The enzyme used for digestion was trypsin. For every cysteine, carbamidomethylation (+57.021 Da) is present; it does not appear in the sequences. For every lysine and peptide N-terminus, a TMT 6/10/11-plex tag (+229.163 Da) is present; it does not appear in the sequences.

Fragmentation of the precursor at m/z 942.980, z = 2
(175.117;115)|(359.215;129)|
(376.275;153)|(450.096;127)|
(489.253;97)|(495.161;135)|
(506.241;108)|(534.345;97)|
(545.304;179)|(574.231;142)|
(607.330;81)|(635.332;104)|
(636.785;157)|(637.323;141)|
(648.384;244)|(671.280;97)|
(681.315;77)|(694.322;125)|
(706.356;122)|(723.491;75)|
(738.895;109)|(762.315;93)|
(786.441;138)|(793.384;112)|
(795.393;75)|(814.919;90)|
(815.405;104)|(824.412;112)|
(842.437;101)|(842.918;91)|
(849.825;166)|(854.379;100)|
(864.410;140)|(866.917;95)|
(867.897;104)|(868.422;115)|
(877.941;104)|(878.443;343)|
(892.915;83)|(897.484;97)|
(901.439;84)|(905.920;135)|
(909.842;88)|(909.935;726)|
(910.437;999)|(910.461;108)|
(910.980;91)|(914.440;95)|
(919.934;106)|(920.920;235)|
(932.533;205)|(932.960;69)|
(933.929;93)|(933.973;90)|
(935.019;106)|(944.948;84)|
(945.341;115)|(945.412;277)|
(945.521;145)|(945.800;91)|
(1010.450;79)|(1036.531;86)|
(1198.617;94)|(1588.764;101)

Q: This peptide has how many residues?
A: Residue count: 13.

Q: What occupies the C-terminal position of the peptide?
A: K, lysine.

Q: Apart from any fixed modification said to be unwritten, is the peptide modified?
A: No, none.

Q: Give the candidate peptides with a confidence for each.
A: EEFASCGNINSAK (prob. 99%)

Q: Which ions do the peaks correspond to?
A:
  359.215 b1
  376.275 y1
  534.345 y3
  607.330 a3
  635.332 b3
  648.384 y4
  706.356 b4
  793.384 b5
  932.533 y7
  933.973 precursor-H2O 2+
  1010.450 b7

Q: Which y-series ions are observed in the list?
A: y1, y3, y4 and y7.

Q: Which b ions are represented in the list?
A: b1, b3, b4, b5 and b7.

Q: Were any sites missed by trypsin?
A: The peptide contains none.